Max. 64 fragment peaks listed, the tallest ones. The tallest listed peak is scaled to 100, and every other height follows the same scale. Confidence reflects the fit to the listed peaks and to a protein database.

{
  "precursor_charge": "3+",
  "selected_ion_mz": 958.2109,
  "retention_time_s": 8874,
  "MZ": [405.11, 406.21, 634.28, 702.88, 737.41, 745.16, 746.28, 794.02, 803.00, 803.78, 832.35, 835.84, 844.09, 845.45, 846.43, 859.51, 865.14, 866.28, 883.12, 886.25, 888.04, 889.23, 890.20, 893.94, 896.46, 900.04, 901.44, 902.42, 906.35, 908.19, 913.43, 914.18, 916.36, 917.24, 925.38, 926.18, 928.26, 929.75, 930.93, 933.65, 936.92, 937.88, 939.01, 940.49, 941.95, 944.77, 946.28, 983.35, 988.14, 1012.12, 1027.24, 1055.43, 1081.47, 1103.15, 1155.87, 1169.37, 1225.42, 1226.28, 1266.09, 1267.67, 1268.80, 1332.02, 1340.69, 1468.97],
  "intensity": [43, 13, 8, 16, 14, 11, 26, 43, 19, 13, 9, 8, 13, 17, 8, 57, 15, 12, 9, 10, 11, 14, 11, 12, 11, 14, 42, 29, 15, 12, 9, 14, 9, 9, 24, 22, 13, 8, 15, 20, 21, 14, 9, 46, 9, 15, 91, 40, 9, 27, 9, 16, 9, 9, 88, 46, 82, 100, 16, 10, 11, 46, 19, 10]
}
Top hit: [TMT6plex]-IPLNPYLNLHSLLPASNLAGK[Acetyl]EAR [fairly high, 90%]
Mods: a TMT 6/10/11-plex tag on the N-terminus and acetylation on K21 | Elemental formula: C128[13C]4H215N34[15N]O36 | Intensity explained: 21% | Bonds covered: 7 of 23 | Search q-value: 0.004 | Source protein: Isoform 2 of Ribonucleoprotein PTB-binding 1 (RAVER1, Q8IY67-2) | Protein positions: 504-527 | Precursor neutral mass: 2871.611 Da | Residues the ladder does not order: P2-P5, Y6-L7, N8-L9, S11-L12, P14-R24
Annotated peaks: 1268.80 y12+, 1468.97 y14+, 917.24 y17++, 1055.43 y19++, 1266.09 y23++, 1267.67 b9+, 702.88 b10++, 803.00 b12++, 859.51 b13++, 794.02 b12-H2O++, 908.19 b14++ or y17-H2O++, 1155.87 y11+ or b20-H2O++

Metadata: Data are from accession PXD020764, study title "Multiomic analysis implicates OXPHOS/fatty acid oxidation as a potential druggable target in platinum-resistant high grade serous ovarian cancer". Source species: Homo sapiens. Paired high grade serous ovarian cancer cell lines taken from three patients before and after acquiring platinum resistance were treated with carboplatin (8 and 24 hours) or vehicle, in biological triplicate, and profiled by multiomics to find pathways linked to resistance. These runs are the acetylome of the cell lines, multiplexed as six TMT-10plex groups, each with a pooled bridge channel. Experimental condition: material: cells; health: high grade serous ovarian cancer; extract: acetyl-lysine peptide enrichment (acetylome); multiplexed conditions: cell line pairs (platinum-sensitive and resistant), carboplatin 8 h, 24 h or vehicle, plus bridge channel. For digestion, trypsin was used. Spectra were recorded on Orbitrap Fusion using CID fragmentation. Fragment m/z values are accurate only to about 0.5.